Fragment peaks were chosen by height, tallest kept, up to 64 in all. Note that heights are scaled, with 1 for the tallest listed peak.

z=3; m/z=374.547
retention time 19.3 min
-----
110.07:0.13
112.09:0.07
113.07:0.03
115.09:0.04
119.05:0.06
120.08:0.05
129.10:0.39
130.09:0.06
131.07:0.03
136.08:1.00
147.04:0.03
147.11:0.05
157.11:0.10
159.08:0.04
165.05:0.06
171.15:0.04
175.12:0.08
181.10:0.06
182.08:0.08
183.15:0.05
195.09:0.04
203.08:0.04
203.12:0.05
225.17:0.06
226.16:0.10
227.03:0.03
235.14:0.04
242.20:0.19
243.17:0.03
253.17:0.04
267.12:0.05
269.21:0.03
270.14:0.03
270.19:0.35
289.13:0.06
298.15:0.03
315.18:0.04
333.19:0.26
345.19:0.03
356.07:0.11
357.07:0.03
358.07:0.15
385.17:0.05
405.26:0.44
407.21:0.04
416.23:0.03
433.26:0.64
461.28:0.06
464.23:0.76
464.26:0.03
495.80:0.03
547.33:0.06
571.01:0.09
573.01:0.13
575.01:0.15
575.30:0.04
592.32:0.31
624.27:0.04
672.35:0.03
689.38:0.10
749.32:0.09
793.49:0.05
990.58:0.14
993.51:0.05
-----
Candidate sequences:
1. RIYPKGTRM 0.99
Theoretical neutral mass: 1120.6175 Da
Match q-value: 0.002
From protein: 1-phosphatidylinositol 4,5-bisphosphate phosphodiesterase beta-2 (PLCB2, Q00722)
Location: 602-610
Neutral mass: 1120.619 Da
Matched peaks:
-----
110.07:0.13 (unassigned)
112.09:0.07 (immonium R-NH3)
113.07:0.03 (unassigned)
115.09:0.04 (unassigned)
119.05:0.06 (unassigned)
120.08:0.05 (unassigned)
129.10:0.39 (unassigned)
130.09:0.06 (unassigned)
131.07:0.03 (unassigned)
136.08:1.00 (immonium Y)
147.04:0.03 (unassigned)
147.11:0.05 (unassigned)
157.11:0.10 (unassigned)
159.08:0.04 (GT internal)
165.05:0.06 (unassigned)
171.15:0.04 (unassigned)
175.12:0.08 (unassigned)
181.10:0.06 (unassigned)
182.08:0.08 (unassigned)
183.15:0.05 (unassigned)
195.09:0.04 (unassigned)
203.08:0.04 (unassigned)
203.12:0.05 (unassigned)
225.17:0.06 (unassigned)
226.16:0.10 (PK internal)
227.03:0.03 (unassigned)
235.14:0.04 (unassigned)
242.20:0.19 (a2)
243.17:0.03 (unassigned)
253.17:0.04 (b2-NH3)
267.12:0.05 (unassigned)
269.21:0.03 (unassigned)
270.14:0.03 (unassigned)
270.19:0.35 (b2)
289.13:0.06 (y2-NH3)
298.15:0.03 (unassigned)
315.18:0.04 (GTR internal)
333.19:0.26 (unassigned)
345.19:0.03 (y6^2+)
356.07:0.11 (unassigned)
357.07:0.03 (unassigned)
358.07:0.15 (unassigned)
385.17:0.05 (unassigned)
405.26:0.44 (a3)
407.21:0.04 (y3)
416.23:0.03 (b3-NH3)
433.26:0.64 (b3)
461.28:0.06 (unassigned)
464.23:0.76 (y4)
464.26:0.03 (unassigned)
495.80:0.03 (unassigned)
547.33:0.06 (unassigned)
571.01:0.09 (unassigned)
573.01:0.13 (unassigned)
575.01:0.15 (unassigned)
575.30:0.04 (y5-NH3)
592.32:0.31 (y5)
624.27:0.04 (unassigned)
672.35:0.03 (y6-NH3)
689.38:0.10 (y6)
749.32:0.09 (unassigned)
793.49:0.05 (unassigned)
990.58:0.14 (unassigned)
993.51:0.05 (unassigned)
-----

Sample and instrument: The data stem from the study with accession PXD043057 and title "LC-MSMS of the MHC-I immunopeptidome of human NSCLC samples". The material is from Homo sapiens. Sample conditions: material: lung tumor tissue; clinical group: non-small cell lung carcinoma; extract: MHC class I immunoprecipitation (W6/32), eluted peptides. No protease was used to prepare these peptides. The data come from orbitrap.